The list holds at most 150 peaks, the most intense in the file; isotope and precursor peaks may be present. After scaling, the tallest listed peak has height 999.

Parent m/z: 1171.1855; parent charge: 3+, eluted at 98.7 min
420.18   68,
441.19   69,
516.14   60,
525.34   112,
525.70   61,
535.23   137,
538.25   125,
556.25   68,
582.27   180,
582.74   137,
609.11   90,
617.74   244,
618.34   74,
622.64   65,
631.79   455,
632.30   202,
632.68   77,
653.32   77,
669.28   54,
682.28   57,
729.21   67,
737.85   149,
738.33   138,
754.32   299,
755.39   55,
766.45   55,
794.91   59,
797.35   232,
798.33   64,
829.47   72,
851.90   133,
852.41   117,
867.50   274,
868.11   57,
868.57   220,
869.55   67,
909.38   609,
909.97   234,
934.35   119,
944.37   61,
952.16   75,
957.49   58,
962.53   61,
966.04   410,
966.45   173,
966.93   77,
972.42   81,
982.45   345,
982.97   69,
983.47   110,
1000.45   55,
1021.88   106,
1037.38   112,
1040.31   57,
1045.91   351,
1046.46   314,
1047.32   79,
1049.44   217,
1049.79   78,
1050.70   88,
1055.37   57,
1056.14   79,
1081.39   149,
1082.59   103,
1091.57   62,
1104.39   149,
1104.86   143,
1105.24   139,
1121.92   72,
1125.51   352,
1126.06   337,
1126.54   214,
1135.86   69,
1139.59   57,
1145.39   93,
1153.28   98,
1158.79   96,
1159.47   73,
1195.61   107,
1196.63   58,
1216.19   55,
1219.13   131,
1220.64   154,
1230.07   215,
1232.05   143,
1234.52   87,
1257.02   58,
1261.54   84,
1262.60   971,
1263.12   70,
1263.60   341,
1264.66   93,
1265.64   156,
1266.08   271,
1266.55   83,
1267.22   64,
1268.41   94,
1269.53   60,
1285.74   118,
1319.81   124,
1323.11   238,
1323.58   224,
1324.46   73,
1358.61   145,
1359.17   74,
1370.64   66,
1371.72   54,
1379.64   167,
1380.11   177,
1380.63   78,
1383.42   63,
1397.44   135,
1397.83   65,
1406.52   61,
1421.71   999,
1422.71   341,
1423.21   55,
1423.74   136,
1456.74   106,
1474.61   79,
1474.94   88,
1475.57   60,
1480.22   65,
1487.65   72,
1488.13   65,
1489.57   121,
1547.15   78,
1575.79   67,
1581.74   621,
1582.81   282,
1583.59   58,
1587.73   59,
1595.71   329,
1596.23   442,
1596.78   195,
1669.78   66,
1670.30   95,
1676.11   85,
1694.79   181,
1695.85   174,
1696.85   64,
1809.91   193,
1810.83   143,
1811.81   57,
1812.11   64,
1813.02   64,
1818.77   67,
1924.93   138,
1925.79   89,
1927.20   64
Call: [TMTpro]-DDFDHDNVPDIDDIC[Carbamidomethyl]PENVDISETDFR
ID confidence: 0.99
Mods: a TMTpro tag on the N-terminus and carbamidomethylation on C15 | Formula: C142[13C]7H220N36[15N]2O58S | Mass error: +0.5 ppm | Intensity explained: 48% | Observed mass: 3510.535 Da | Order not shown by the fragments: D1-D2, P9-D10, P16-E17, T24-D25, F26-R27
Ions assigned: 525.34 is b(6) 2+, 535.23 is b(2), 538.25 is y(4), 582.27 is b(7) 2+, 631.79 is b(8) 2+, 682.28 is b(3), 737.85 is b(10) 2+, 754.32 is y(6), 755.39 is y(6) isotope, 797.35 is b(4), 798.33 is b(4) isotope, 851.90 is b(12) 2+, 867.50 is y(7), 909.38 is b(13) 2+, 934.35 is b(5), 966.04 is b(14) 2+, 982.45 is y(8), 1045.91 is b(15) 2+, 1049.44 is b(6), 1125.51 is y(19) 2+, 1195.61 is y(10), 1196.63 is y(10) isotope, 1216.19 is b(18) 2+, 1232.05 is y(21) 2+, 1262.60 is b(8), 1265.64 is b(19) 2+, 1323.11 is b(20) 2+, 1380.11 is b(21) 2+, 1421.71 is y(12), 1422.71 is y(12) isotope, 1423.21 is b(22) 2+, 1456.74 is b(10)-H2O, 1474.61 is b(10), 1487.65 is b(23) 2+, 1581.74 is y(13), 1582.81 is y(13) isotope, 1587.73 is b(11), 1595.71 is b(25) 2+, 1694.79 is y(14), 1695.85 is y(14) isotope, 1809.91 is y(15), 1810.83 is y(15) isotope, 1924.93 is y(16), 1925.79 is y(16) isotope

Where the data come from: The sample was obtained from Macaca mulatta. Digestion: trypsin. The spectra were recorded on Orbitrap Fusion. MS2 resolution: low (0.5 m/z tolerance).